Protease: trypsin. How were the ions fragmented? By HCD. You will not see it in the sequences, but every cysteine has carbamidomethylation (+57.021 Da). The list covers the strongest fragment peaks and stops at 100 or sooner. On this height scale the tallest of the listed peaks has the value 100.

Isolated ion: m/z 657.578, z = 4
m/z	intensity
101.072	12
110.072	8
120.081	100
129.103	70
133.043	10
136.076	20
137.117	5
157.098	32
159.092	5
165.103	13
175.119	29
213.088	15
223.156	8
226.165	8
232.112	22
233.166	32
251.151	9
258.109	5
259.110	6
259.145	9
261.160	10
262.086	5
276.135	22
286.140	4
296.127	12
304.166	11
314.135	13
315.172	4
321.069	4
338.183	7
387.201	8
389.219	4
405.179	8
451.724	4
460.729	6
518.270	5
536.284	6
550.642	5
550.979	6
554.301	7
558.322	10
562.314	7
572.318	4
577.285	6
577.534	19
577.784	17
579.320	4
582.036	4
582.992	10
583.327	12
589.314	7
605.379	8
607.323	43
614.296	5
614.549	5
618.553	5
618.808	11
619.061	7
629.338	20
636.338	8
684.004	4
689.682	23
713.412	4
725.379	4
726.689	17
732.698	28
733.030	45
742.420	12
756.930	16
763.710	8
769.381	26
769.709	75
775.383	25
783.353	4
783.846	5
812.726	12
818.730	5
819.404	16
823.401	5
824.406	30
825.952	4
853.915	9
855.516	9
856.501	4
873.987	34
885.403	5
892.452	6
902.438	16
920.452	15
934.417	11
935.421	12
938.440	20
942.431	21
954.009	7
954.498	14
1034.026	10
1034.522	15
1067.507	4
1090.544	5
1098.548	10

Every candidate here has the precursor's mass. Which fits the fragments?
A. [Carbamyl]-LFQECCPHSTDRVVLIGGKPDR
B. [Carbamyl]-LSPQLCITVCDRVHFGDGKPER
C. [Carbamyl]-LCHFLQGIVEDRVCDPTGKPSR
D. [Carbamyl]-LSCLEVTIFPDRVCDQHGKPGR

A, i.e. [Carbamyl]-LFQECCPHSTDRVVLIGGKPDR. How many b and y ions does each candidate match? 23 for A, 5 for B, 5 for C and 5 for D.

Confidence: 0.99
Fragment ions:
m/z 120.081: F immonium
m/z 129.103: a1
m/z 733.030: y19+++ M+1
m/z 873.987: y16++
m/z 157.098: b1
m/z 824.406: y21+++
m/z 175.119: y1
m/z 732.698: y19+++
m/z 775.383: y20+++
m/z 689.682: y18+++
m/z 629.338: y6
m/z 756.930: y14++
m/z 1034.522: y18++ M+1
m/z 101.072: Q immonium
m/z 583.327: y16+++ M+1
m/z 742.420: y7
m/z 304.166: b2
m/z 618.808: y21++++ M+1
m/z 133.043: C(cam) immonium
m/z 1098.548: y19++
m/z 582.992: y16+++
m/z 1034.026: y18++
m/z 855.516: y8
m/z 636.338: y17+++
m/z 387.201: y3
m/z 605.379: y11++
m/z 110.072: H immonium
m/z 405.179: internal FQE
m/z 954.009: y17++
m/z 554.301: y5-H2O
m/z 619.061: y21++++ M+2
m/z 550.979: y15+++ M+1
m/z 550.642: y15+++
m/z 618.553: y21++++
m/z 572.318: y5
m/z 315.172: y6++
m/z 713.412: y13++
Looks chimeric with: HISPTAPDTLGCYPFYK (3+), giving b2 251.151, b3 338.183, b5 536.284, b6 607.323, b8 819.404, b9 920.452, y7 934.417